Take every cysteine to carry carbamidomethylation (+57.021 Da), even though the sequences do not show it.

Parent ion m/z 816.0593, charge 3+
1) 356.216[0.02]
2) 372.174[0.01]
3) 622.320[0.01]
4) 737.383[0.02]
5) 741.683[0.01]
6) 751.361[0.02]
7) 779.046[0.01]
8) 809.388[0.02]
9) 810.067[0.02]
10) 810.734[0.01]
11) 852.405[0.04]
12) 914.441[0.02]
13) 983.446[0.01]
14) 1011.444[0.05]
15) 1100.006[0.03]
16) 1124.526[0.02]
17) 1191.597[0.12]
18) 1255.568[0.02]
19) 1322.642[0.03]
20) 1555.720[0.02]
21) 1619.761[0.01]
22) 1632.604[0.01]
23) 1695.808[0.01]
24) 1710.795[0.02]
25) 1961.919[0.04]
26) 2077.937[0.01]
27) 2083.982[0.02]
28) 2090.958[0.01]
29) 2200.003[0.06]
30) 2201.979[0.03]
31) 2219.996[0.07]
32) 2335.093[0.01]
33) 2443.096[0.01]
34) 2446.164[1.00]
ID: ILEEHEMEIMPNKDFLNDTK
Estimated confidence: confident, 99%
Mods: none
Formula: C106H168N26O36S2
Intensity explained: 86%
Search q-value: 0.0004
Protein match: Fibrous sheath-interacting protein 2 (Fsip2, A2ARZ3)
Residues: 4715-4734
Order taken from the database: M7-E8, P11-K13, F15-N17, T19-K20
Matched peaks:
b3	356.216
LEE internal	372.174
b5	622.320
y6	737.383
b6	751.361
y7	852.405
a8	983.446
b8	1011.444
b18++	1100.006
b9	1124.526
y10	1191.597
b10	1255.568
y11	1322.642
y14	1695.808
y16	1961.919
b17	2083.982
y17	2090.958
y18-H2O	2201.979
y18	2219.996
parent	2446.164

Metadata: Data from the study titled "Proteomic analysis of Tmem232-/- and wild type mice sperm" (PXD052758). Organism: Mus musculus. Enzyme used for proteolysis: trypsin. Instrument: timsTOF Pro. Multiply charged fragments may be listed at their singly charged m/z, since the data were charge-deconvoluted.